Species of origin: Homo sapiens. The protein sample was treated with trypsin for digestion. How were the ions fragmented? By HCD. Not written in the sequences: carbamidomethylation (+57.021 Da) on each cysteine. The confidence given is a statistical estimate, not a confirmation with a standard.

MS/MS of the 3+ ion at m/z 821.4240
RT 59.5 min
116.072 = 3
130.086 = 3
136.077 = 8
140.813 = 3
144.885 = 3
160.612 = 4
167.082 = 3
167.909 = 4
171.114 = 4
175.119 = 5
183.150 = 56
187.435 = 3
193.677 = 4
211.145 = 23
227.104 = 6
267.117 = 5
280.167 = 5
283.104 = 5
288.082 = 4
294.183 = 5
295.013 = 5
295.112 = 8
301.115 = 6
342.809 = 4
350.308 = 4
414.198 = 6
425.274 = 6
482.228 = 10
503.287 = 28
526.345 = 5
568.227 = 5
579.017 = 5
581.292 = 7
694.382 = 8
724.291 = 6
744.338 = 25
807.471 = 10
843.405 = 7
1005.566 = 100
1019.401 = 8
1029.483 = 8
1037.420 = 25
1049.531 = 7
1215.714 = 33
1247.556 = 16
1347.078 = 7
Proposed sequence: GTYGSEESPEPLPIPTLLVGYDK (good)
Formula: C112H172N24O38; Calculated monoisotopic mass: 2461.2264 Da; Matched intensity: 68%; Bond coverage: 8 of 22; From protein: Mediator of RNA polymerase II transcription subunit 13-like (MED13L, Q71F56)
Peak labels: y4 482.228 | y5 581.292 | y6 694.382 | y7 807.471 | y9 1005.566 | y9^2+ 503.287 | y11 1215.714 | b7 724.291 | b10 1037.420 | b12 1247.556 | y1-NH3 130.086 | b10-H2O 1019.401 | int(PL-CO) 183.150 | int(PL) 211.145 | int(PE) 227.104 | imm Y 136.077